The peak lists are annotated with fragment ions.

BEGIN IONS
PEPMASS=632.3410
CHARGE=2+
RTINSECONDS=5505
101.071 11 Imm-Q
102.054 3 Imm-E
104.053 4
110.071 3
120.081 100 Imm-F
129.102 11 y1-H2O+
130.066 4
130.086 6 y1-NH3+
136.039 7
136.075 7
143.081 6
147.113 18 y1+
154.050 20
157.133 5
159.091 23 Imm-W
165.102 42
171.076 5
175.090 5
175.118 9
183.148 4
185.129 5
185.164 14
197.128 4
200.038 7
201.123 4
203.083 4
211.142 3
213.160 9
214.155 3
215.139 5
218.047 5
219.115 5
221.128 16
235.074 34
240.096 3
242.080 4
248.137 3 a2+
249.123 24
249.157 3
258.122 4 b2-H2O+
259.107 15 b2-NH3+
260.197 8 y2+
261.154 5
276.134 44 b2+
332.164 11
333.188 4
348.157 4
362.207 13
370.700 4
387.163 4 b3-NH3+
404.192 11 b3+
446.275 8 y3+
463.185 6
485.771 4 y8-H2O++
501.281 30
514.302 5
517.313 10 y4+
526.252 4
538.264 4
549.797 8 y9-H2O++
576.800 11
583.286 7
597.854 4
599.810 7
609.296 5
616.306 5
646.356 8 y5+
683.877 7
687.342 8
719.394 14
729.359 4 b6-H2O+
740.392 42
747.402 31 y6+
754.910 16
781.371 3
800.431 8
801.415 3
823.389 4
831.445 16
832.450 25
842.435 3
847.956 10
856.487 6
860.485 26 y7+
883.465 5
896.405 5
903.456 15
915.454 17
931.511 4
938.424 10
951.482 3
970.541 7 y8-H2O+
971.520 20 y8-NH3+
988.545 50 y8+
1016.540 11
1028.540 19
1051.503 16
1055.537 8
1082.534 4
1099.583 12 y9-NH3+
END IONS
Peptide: FQQLTEAWLK
Estimated confidence: confident
Modifications: none | Molecular formula: C60H90N14O16 | Share of listed intensity explained: 40% | Residues whose order the peaks leave open: F1-Q2
Another precursor seems to contribute: SM(ox)LDLADPAWK/2 at m/z 631.81, with b2+ 235.074, b3+ 348.157, b4+ 463.185, y4+ 501.281, y5+ 616.306, y6+ 687.342, y7+ 800.431, y8+ 915.454, y9+ 1028.540

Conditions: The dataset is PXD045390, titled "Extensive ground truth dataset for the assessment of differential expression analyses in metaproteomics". Proteins were digested with trypsin. Instrument: Orbitrap Exploris 480; fragmentation: HCD.